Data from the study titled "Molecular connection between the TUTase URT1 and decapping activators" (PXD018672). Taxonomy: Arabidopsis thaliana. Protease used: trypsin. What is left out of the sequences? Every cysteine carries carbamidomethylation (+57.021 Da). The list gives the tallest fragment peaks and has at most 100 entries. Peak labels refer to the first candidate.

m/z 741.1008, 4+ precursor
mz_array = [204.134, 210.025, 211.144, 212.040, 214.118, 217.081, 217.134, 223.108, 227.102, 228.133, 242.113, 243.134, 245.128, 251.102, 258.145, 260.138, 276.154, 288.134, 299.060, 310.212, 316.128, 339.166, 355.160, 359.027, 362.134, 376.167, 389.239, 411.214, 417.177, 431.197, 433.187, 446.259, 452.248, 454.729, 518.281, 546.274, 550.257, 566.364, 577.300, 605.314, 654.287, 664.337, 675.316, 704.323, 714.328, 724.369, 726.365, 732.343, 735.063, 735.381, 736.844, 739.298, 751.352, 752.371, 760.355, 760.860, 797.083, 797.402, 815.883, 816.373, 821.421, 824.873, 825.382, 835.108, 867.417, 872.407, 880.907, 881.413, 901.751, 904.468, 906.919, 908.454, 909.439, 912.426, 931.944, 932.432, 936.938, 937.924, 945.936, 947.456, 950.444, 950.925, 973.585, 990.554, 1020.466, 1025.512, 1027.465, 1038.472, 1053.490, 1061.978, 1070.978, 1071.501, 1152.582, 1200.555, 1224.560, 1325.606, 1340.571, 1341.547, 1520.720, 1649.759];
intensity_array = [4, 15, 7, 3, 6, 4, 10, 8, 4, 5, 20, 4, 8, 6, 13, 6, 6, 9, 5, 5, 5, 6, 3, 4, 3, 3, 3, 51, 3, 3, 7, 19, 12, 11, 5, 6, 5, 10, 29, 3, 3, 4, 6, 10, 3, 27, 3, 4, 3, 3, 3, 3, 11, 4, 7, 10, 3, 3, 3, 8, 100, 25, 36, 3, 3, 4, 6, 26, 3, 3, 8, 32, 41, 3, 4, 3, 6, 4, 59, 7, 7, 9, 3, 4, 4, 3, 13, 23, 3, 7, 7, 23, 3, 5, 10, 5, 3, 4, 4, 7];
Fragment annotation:
ion	m/z
y2	276.154
y3	389.239
y4	446.259
y5	577.300
y6	724.369
y7	821.421
y7 2+	411.214
y8	908.454
y8 2+	454.729
y9	1071.501
y10	1200.555
b2	242.113
b3	339.166
b4	452.248
b10	1152.582
b13 2+	760.355
b14 2+	824.873
b14 3+	550.257
b15 2+	881.413
b16 2+	945.936
b17 2+	1027.465
b18 2+	1070.978
b18 3+	714.328
y2-H2O	258.145
y9-H2O	1053.490
b13-H2O 2+	751.352
b15-H2O 2+	872.407
b16-H2O 2+	936.938
b18-H2O 2+	1061.978
a2	214.118
precursor-NH3 4+	736.844
int(PL)	211.144
int(PF-CO)	217.134
int(YS-CO)	223.108
int(EL)	243.134
int(PF)	245.128
int(YS)	251.102
int(PLV)	310.212
int(PFM)	376.167
int(MGIE)	431.197
int(PFMG)	433.187
int(PFMGI)	546.274
int(PFMGIE)	675.316
b13 2+ M+1	760.860
b14 2+ M+1	825.382
Candidates:
1. [+42.0106]-AQPLVKKDDDHDDELEYSPFMGIEK, probability 0.99
Mods: acetylation on the N-terminus
Calculated monoisotopic mass: 2960.3750 Da
Intensity explained: 68%
Backbone bonds with an ion: 15 of 24
Protein: Coatomer subunit gamma (At4g34450, Q0WW26)
Species: Arabidopsis thaliana